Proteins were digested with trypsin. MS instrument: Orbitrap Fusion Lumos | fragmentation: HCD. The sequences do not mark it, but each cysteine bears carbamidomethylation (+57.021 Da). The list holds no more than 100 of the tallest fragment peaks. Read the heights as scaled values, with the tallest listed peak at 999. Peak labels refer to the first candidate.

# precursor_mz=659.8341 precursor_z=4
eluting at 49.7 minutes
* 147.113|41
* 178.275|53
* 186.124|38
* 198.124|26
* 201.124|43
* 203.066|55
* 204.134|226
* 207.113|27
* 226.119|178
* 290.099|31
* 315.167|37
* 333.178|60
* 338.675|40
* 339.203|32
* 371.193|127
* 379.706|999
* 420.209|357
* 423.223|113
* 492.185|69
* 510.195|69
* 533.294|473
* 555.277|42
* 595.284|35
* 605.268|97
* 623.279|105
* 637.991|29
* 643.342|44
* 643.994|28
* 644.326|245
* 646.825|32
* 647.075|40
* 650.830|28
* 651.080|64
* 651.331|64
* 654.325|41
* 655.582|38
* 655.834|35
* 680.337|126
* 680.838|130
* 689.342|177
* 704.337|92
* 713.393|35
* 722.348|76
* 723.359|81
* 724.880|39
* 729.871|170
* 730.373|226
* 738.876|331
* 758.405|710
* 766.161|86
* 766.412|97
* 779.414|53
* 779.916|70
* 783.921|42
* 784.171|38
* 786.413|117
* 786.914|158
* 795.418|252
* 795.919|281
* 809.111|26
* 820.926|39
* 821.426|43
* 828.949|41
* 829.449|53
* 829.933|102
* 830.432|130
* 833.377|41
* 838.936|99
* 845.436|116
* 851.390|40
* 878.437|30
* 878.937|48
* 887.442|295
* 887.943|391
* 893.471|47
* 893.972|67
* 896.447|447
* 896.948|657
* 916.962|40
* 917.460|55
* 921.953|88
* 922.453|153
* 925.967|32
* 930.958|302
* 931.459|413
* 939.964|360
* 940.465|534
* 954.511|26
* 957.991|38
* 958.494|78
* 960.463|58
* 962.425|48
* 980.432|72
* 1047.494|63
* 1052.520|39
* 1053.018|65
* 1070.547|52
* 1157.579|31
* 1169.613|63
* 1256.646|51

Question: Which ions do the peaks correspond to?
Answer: 147.113 y1+, 186.124 y2-H2O+, 198.124 PQ-CO internal, 201.124 LS internal, 203.066 SD internal, 204.134 y2+, 226.119 PQ internal, 290.099 SDS internal, 315.167 y3-H2O+, 333.178 y3+, 339.203 PQL internal, 371.193 y7-NH3++, 379.706 y7++, 420.209 y4+, 423.223 y8++, 492.185 b4-H2O+, 510.195 b4+, 533.294 y5+, 555.277 PQLSE internal, 595.284 a5+, 605.268 b5-H2O+, 623.279 b5+, 643.342 y6-H2O+, 644.326 y6-NH3+, 655.582 precursor-NH3++++, 655.834 precursor-NH3++++ isotope, 680.337 b12-H2O++, 680.838 b12-H2O++ isotope, 689.342 b12++, 704.337 b6-H2O+, 722.348 b6+, 729.871 b13-H2O++, 730.373 b13-H2O++ isotope, 738.876 b13++, 758.405 y7+, 779.414 y15++, 779.916 y15++ isotope, 786.413 b14-H2O++, 786.914 b14-H2O++ isotope, 795.418 b14++, 795.919 b14++ isotope, 828.949 y16++, 829.449 y16++ isotope, 829.933 b15-H2O++, 830.432 b15-H2O++ isotope, 833.377 b7-H2O+, 838.936 b15++, 845.436 y8+, 851.390 b7+, 887.442 b16-H2O++, 887.943 b16-H2O++ isotope, 893.471 y17++, 893.972 y17++ isotope, 896.447 b16++, 896.948 b16++ isotope, 930.958 b17-H2O++, 931.459 b17-NH3++, 939.964 b17++, 940.465 b17++ isotope, 957.991 y18++, 958.494 y18++ isotope, 960.463 y9+, 962.425 b8-H2O+, 980.432 b8+, 1047.494 y10+, 1052.520 b19++, 1053.018 b19++ isotope

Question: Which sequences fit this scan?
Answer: EQDHLVEEVARAVLSDSPQLSEGK
Confidence: 99%

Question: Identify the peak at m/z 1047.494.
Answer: The m/z 1047.494 peak is y10+, meaning the last 10 residues (SDSPQLSEGK), charge 1+.